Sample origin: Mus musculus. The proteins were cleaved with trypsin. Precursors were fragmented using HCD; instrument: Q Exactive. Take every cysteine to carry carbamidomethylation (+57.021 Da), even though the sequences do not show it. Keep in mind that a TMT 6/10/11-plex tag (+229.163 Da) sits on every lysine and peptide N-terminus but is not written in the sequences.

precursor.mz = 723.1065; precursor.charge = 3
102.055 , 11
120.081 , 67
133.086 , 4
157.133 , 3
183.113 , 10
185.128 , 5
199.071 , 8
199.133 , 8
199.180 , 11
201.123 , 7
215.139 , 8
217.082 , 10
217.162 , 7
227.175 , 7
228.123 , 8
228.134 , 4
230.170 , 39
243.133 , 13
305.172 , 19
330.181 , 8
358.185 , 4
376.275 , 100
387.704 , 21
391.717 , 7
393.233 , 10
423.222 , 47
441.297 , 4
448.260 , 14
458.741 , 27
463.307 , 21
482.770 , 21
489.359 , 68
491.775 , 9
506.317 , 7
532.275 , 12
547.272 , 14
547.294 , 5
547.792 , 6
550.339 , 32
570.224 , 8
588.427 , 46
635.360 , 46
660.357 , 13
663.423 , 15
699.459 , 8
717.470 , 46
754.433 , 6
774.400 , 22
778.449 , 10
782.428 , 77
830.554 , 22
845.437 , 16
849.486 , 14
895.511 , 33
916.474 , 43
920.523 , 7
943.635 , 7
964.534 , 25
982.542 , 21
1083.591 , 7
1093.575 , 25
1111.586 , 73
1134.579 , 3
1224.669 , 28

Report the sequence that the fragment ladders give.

The precursor sits at m/z 723.1065 with charge 3+, so the neutral mass is 2166.298 Da.

y-ion ladder, read starting at the C-terminus, from H2O plus a proton (19.018):
y1 376.275: +357.257 = K(+229.16)
y2 489.359: +113.084 = L/I
y3 588.427: +99.068 = V
y4 717.470: +129.043 = E
y5 830.554: +113.084 = L/I
y6 943.635: +113.081 = L/I
Subtract the last y ion from the whole peptide (MH+): 1223.67 = residues left unassigned

b series, read from the N-terminus, starting from a proton (1.007):
b1 393.233: +392.226 = Y with the terminal +229.16
b2 506.317: +113.084 = L/I
b3 635.360: +129.043 = E
b4 782.428: +147.068 = F
b5 895.511: +113.083 = L/I
b6 982.542: +87.031 = S
b7 1111.586: +129.044 = E
b8 1224.669: +113.083 = L/I

This spectrum was matched to YLEFISEIIIEVLK, which has a computed mass of 2166.296 Da. The masses do not tell L from I, so that choice is not read from the ladders.

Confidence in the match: 99%
Peak identities:
  376.275 y1
  782.428 b4
  1111.586 b7
  489.359 y2
  120.081 immonium F
  717.470 y4
  635.360 b3
  588.427 y3
  230.170 tag ion
  895.511 b5
  1224.669 b8
  964.534 b6-H2O
  1093.575 b7-H2O
  830.554 y5
  982.542 b6
  243.133 int. LE
  102.055 immonium E
  199.180 int. II-CO
  393.233 b1
  217.082 int. SE
  183.113 int. IS-H2O
  199.071 int. SE-H2O
  215.139 int. LE-CO
  699.459 y4-H2O
  506.317 b2
  943.635 y6
  227.175 int. II
  1083.591 a7
  201.123 int. IS
  754.433 a4